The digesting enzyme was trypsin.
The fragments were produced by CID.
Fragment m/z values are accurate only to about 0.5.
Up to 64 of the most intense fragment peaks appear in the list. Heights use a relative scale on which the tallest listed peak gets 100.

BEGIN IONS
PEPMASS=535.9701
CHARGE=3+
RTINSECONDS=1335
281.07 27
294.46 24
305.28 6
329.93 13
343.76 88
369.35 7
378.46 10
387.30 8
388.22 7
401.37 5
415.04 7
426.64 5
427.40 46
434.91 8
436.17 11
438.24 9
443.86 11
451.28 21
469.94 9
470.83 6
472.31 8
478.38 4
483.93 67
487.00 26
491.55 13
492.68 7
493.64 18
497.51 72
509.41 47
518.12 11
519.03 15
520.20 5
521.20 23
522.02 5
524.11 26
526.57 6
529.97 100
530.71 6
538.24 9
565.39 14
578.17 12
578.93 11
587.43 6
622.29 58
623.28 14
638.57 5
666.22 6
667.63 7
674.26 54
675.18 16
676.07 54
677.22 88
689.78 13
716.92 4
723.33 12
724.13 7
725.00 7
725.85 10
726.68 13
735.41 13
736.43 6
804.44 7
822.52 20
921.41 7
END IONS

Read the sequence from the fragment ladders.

The precursor ion at m/z 535.9701 carries charge 3+, so its neutral mass is 1604.888 Da.

From a start of water plus a proton (19.018), the y ions read from the C-terminal end:
y1 451.28: +432.26 = K(+304.21)
y2 565.39: +114.11 = N
y3 622.29: +56.90 = G
y4 735.41: +113.12 = L/I
y5 822.52: +87.11 = S
y6 921.41: +98.89 = V
From the last y ion up to MH+: 684.49 = a gap, not read here

Combined: <684.49>VSLGNK[TMTpro]. These steps give only the mass of each gap. I and L are not distinguished.

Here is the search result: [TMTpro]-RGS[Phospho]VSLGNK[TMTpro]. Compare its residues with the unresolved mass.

684.49 = [TMTpro]-RGS[Phospho] (calculated 684.328)
Whole peptide: calculated 1604.890 Da, measured 1604.888.

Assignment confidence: high, 98%
Fragment assignments: 451.28 y_1+ | 565.39 y_2+ | 622.29 y_3+ | 735.41 y_4+ | 822.52 y_5+ | 921.41 y_6+ | 518.12 b_2+ | 436.17 b_5++ | 521.20 b_7++ | 578.17 b_8++ | 587.43 b_3-H3PO4+ | 294.46 b_3-H3PO4++ | 387.30 b_5-H3PO4++ | 427.40 b_5-H2O++ | 443.86 b_6-H3PO4++ | 483.93 b_6-H2O++ | 472.31 b_7-H3PO4++ | 529.97 precursor-H2O+++ | 623.28 y_3+ iso1 | 736.43 y_4+ iso1